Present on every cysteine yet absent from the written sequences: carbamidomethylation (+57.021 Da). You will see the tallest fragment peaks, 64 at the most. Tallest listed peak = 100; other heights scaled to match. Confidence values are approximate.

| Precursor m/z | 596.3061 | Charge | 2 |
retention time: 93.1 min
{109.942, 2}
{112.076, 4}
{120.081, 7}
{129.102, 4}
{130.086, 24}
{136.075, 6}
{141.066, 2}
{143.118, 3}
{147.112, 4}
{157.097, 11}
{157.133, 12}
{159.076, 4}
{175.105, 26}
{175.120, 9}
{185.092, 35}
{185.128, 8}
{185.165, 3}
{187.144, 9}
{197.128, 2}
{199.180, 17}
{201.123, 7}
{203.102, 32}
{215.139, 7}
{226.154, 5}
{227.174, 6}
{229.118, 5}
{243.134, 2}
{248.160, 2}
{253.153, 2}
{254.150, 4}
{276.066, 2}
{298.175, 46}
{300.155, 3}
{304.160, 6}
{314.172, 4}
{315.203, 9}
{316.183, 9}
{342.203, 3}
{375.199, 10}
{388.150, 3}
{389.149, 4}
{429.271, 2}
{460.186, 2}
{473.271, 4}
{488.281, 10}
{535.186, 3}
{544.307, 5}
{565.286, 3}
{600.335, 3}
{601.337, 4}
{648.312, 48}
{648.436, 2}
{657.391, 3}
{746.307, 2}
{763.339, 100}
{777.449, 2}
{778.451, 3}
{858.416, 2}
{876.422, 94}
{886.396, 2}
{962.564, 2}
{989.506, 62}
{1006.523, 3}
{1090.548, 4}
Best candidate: TTLLDCLAER
P(correct): 99%
Mods: only the fixed ones; Calculated monoisotopic mass: 1190.5965 Da; Precursor mass error: +0.9 ppm; Bonds covered: 9 of 9; Precursor neutral mass: 1190.598 Da
Peak labels: 763.34 y6, 876.42 y7, 989.51 y8, 648.31 y5, 298.18 b3-H2O, 185.09 b2-H2O, 203.10 b2, 175.11 a2, 199.18 internal LL-CO, 157.13 internal LA-CO, 488.28 y4, 375.20 y3, 187.14 internal TL-CO, 175.12 y1, 316.18 b3, 185.13 internal LA, 201.12 internal LD-CO, 215.14 internal TL, 227.17 internal LL, 304.16 y2, 229.12 internal LD, 314.17 internal LAE, 389.15 internal LDC, 1090.55 y9, 342.20 internal LLD, 460.19 internal DCLA, 197.13 internal TL-H2O, 858.42 y7-H2O, 746.31 y6-NH3, 276.07 internal DC, 429.27 b4

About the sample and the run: Protein digestion was performed with trypsin. Method used for fragmentation: HCD.